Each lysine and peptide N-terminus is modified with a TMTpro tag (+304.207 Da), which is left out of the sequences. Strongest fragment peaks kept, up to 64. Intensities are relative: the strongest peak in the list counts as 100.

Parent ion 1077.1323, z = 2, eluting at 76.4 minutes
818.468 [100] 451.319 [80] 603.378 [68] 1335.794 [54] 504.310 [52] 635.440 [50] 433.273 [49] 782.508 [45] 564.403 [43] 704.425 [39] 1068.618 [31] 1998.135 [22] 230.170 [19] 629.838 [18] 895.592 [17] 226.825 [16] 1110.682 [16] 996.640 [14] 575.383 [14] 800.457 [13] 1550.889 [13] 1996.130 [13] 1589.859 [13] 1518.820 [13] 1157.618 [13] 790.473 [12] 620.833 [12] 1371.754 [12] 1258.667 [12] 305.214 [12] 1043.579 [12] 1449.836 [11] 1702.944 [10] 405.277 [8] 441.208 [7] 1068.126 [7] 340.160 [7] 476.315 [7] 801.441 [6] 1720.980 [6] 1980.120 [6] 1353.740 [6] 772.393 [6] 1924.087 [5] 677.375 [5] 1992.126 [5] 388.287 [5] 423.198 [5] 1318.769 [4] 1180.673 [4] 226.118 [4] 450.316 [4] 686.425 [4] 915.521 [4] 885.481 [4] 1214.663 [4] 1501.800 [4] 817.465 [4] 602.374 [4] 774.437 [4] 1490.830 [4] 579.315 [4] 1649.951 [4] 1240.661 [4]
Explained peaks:
451.319: y1
564.403: y2
635.440: y3
782.508: y4
895.592: y5
996.640: y6
1110.682: y7
1335.794: y9
1449.836: y10
1550.889: y11
1649.951: y12
1720.980: y13
433.273: b1
504.310: b2
603.378: b3
704.425: b4
818.468: b5
915.521: b6
1043.579: b7
1157.618: b8
1258.667: b9
1371.754: b10
1518.820: b11
1589.859: b12
1702.944: b13
1318.769: y9-NH3
800.457: b5-H2O
801.441: b5-NH3
1240.661: b9-H2O
1353.740: b10-H2O
1501.800: b11-NH3
405.277: a1
476.315: a2
575.383: a3
790.473: a5
1490.830: a11
1068.126: prec-H2O++
1068.618: prec-NH3++
226.118: PQ internal
340.160: NPQ internal
441.208: TNPQ internal
305.214: tag ion
Candidate sequences:
1. QAVTNPQNTLFAIK (very strong, 99%)
Modified residues: only the fixed ones
Monoisotopic mass: 2152.2501 Da
Error: -0.0 ppm
Residues the ladder does not order: none

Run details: The digesting enzyme was trypsin. MS used: Orbitrap Fusion Lumos.